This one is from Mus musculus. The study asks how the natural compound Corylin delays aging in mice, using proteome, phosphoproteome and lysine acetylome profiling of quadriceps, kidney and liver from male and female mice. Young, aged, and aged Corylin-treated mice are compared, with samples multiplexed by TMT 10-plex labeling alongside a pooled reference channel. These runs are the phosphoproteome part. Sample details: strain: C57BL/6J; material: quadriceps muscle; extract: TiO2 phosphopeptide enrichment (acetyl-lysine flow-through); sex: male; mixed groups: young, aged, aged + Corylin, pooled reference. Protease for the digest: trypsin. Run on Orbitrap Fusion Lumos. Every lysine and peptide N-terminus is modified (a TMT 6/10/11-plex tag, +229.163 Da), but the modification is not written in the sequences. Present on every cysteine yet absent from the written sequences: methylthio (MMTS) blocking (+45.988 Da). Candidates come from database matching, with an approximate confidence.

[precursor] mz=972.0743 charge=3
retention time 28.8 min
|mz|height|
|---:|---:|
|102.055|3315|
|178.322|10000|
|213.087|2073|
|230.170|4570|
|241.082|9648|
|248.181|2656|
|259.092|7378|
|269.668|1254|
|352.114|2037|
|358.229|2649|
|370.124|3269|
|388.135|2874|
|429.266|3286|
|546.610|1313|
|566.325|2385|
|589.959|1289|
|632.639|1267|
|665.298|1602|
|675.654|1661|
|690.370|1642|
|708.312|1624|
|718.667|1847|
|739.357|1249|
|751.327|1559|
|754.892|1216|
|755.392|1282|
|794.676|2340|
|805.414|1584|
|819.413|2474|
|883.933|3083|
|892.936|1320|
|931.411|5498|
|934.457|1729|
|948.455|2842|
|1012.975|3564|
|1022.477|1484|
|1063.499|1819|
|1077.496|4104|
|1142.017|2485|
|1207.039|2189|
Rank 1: QAHS(+79.97)EEEKEEEEEEEEEQE
Estimated probability: 0.99
Chemical formula: C109[13C]8H179N26[15N]2O56P | Matched intensity: 47% | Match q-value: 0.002 | Species: Mus musculus | Measured neutral mass: 2913.201 Da | Residues whose order the peaks leave open: S4-K8, E9-E19
Identified fragments: 259.092 -> y2-NH3, 230.170 -> whole tag, 1077.496 -> b14-H3PO4++, 1012.975 -> b13-H3PO4++, 102.055 -> E immonium, 429.266 -> b2, 883.933 -> b11-H3PO4++, 388.135 -> y3-NH3, 948.455 -> b12-H3PO4++, 358.229 -> b1, 1142.017 -> b15-H3PO4++, 819.413 -> b10-H3PO4++, 566.325 -> b3, 690.370 -> b8-H3PO4++, 1022.477 -> b7-H3PO4, 755.392 -> b9-H3PO4++ M+1, 739.357 -> b8++, 754.892 -> b9-H3PO4++